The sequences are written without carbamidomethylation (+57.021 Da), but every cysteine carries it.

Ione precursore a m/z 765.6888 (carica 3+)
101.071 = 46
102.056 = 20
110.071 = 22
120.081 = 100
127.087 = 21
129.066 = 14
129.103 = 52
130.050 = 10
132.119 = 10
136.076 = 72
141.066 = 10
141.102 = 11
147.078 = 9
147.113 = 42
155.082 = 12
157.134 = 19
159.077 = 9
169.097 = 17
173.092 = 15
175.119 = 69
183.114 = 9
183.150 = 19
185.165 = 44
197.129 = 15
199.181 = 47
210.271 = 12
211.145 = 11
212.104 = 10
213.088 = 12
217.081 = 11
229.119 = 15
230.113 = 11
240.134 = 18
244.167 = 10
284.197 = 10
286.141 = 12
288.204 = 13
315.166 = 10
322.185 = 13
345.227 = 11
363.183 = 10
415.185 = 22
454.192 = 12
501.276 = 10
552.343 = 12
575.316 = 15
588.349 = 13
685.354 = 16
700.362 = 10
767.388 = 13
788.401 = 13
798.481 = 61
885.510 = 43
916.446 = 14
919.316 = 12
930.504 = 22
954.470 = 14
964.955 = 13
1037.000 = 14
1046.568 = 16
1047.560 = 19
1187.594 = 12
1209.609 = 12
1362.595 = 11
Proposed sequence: EGVESNM(ox)EDQFQSPIVNSLR 90%
PTMs: oxidation on M7 | Elemental formula: C95H151N27O37S | Error: -1.7 ppm | Matched intensity: 32% | Bonds covered: 7 of 19 | Order not shown by the fragments: E1-V3, S5-Q12, P14-I15, V16-S18
Ion assignments: imm(Q) at 101.071; a1 at 102.056; imm(F) at 120.081; a2 at 159.077; y1 at 175.119; b3 at 286.141; y2 at 288.204; int. NSL at 315.166; b4 at 415.185; y5 at 588.349; y7 at 798.481; y8 at 885.510

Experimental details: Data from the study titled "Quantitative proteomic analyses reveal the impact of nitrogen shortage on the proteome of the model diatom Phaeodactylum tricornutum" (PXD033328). The sample was sourced from Phaeodactylum tricornutum. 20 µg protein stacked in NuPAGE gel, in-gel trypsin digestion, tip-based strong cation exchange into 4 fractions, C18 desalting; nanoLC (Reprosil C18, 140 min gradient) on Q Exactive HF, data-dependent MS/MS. Sample conditions: strain: Pt1 CCMP2561; material: cells; time: 7 days. The enzyme used for digestion was trypsin. Data were collected with HCD fragmentation on Q Exactive HF.